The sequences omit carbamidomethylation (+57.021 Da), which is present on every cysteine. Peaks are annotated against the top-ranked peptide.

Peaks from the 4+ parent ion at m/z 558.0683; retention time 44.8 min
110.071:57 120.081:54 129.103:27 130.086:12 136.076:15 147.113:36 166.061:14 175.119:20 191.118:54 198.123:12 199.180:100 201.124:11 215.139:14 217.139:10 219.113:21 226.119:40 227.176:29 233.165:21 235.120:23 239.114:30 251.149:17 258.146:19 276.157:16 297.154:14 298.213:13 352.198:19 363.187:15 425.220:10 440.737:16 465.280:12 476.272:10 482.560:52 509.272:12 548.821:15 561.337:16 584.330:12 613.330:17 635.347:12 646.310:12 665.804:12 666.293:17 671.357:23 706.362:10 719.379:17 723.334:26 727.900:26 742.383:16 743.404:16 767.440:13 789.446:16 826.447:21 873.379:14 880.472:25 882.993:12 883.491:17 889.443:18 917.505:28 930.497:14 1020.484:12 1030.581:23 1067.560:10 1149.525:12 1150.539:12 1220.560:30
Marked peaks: 147.11 is y1 +K, 276.16 is y2 +E, 767.44 is y6, 930.50 is y7 +Y, 1067.56 is y8 +H, 719.38 is y11²⁺ +ELQ, 826.45 is y13²⁺ +TL, 882.99 is y14²⁺ +I, 227.18 is b2 +LL, 465.28 is b4 +TH, 129.10 is y1-H2O, 130.09 is y1-NH3, 258.15 is y2-H2O, 199.18 is a2, 352.20 is internal LTH, 110.07 is immonium H, 136.08 is immonium Y, 883.49 is y14²⁺+i
Best candidate: LLTHITLELQHYHQLLEK
Confidence: 99%
Intensity explained: 33%; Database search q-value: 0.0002; From protein: Methionine--tRNA ligase, cytoplasmic (MARS1, Q2T9L8); Species: Bos taurus; Measured neutral mass: 2228.244 Da; Stretches of unproven order: T3-H4, T6-L7, E8-Q10, H13-L16
Likely co-fragmented peptide: LLPQAEMFEHLSEK (3+), giving 363.19 is y3, 476.27 is y4, 613.33 is y5, 889.44 is y7, 1020.48 is y8, 1149.53 is y9, 1220.56 is y10

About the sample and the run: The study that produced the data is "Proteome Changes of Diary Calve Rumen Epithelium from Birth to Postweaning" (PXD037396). The sample was obtained from Bos taurus. Conditions of this sample: strain: Holstein; material: rumen epithelium. Peptides were produced with trypsin as the protease. The measurements used Q Exactive HF as the mass spectrometer and HCD for fragmentation.